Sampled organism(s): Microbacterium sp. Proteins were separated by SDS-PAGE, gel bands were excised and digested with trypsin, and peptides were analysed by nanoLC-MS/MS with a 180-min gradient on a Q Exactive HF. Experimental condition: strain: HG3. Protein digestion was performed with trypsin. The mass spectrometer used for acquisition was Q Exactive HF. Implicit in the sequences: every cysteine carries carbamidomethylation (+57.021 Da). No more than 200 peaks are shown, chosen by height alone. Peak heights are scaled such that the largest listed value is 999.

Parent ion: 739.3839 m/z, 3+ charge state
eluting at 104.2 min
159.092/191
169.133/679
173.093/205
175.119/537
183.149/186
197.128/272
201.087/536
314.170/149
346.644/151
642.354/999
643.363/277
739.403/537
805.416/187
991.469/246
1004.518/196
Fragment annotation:
175.119: y1 +R
642.354: y6
805.416: y7 +Y
1004.518: y9 +AQ
201.087: b2 +AE
314.170: b3 +L
173.093: a2
643.363: y6 iso1
Peptide matches:
1) AELVGIEQQLMAQYPALADR | 90%
Formula: C97H158N26O31S
Theoretical neutral mass: 2215.1307 Da
Mass error: -0.4 ppm
Precursor neutral mass: 2215.130 Da